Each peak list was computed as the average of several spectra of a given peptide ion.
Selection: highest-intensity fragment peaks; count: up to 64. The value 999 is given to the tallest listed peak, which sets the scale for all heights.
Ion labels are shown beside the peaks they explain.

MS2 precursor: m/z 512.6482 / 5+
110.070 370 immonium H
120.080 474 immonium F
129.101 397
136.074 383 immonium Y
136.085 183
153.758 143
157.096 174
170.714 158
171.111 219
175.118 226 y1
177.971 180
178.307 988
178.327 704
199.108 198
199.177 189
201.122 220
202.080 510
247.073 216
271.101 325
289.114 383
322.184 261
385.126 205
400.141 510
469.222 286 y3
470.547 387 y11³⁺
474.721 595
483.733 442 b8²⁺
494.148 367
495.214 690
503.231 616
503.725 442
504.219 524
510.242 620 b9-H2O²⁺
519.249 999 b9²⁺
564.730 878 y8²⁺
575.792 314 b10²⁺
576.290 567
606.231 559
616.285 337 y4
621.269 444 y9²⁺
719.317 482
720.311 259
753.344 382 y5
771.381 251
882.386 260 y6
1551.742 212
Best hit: EAEREHLTALPALDMEHFMYR (prob. 99%)
Bonds covered: 10 of 20 | Taxon: Escherichia coli

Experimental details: The origin of the sample is Escherichia coli. The peptide ions were fragmented by HCD.